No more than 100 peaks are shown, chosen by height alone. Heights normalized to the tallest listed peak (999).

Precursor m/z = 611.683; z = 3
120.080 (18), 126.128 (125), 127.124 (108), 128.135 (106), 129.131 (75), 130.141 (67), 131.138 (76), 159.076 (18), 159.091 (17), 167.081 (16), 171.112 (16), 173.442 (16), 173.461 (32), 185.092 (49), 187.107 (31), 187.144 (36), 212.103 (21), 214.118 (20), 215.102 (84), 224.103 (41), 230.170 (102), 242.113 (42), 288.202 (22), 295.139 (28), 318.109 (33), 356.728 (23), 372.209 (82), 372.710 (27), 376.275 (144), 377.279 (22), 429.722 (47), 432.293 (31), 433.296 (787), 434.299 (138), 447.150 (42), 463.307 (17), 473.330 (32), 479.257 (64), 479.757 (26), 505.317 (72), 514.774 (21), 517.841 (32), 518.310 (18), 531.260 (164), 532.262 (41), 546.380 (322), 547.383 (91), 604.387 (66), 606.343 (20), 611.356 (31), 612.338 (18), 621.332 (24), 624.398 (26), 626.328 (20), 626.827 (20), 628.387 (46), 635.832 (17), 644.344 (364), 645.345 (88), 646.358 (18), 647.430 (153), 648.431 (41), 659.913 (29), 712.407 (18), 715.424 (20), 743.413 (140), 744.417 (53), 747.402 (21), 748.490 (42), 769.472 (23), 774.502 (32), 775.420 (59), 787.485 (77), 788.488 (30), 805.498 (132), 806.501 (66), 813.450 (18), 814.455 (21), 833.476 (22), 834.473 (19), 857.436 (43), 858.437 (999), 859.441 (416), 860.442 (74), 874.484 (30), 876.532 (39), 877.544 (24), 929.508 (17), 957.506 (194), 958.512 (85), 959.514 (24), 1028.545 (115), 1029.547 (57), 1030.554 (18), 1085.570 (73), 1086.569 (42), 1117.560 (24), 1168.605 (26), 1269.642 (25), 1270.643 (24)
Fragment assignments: 126.128 [reporter ion] | 127.124 [reporter ion] | 128.135 [reporter ion] | 129.131 [reporter ion] | 130.141 [reporter ion] | 131.138 [reporter ion] | 159.076 [internal GT] | 171.112 [internal VA] | 187.107 [internal VD-CO] | 215.102 [internal VD] | 230.170 [whole tag] | 376.275 [y1] | 377.279 [y1+i] | 433.296 [y2] | 434.299 [y2+i] | 531.260 [b3] | 532.262 [b3+i] | 546.380 [y3] | 547.383 [y3+i] | 626.328 [b4-H2O] | 644.344 [b4] | 645.345 [b4+i] | 647.430 [y4] | 648.431 [y4+i] | 743.413 [b5] | 744.417 [b5+i] | 787.485 [y6-H2O] | 788.488 [y6-H2O+i] | 805.498 [y6] | 806.501 [y6+i] | 858.437 [b6] | 859.441 [b6+i] | 860.442 [b6+2i] | 876.532 [y7] | 929.508 [a7] | 957.506 [b7] | 958.512 [b7+i] | 959.514 [b7+2i] | 1028.545 [b8] | 1029.547 [b8+i] | 1030.554 [b8+2i] | 1085.570 [b9] | 1086.569 [b9+i] | 1168.605 [b10-H2O] | 1269.642 [b11-H2O] | 1270.643 [b11-H2O+i]
Sequence: [TMT6plex]-EGDLVDVAGTTIGK[TMT6plex]
Chance of being right: 0.99
Also possible: nothing close
Formula: C74[13C]8H139N17[15N]2O27; Theoretical neutral mass: 1832.0297 Da; Bond coverage: 11 of 13; Measured neutral mass: 1832.027 Da; Residues the ladder does not order: E1-D3

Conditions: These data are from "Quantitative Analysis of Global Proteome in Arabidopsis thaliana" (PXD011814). The sample was taken from Arabidopsis thaliana. The sample: material: seedling. Digest: trypsin. Run on Q Exactive, fragmented with HCD.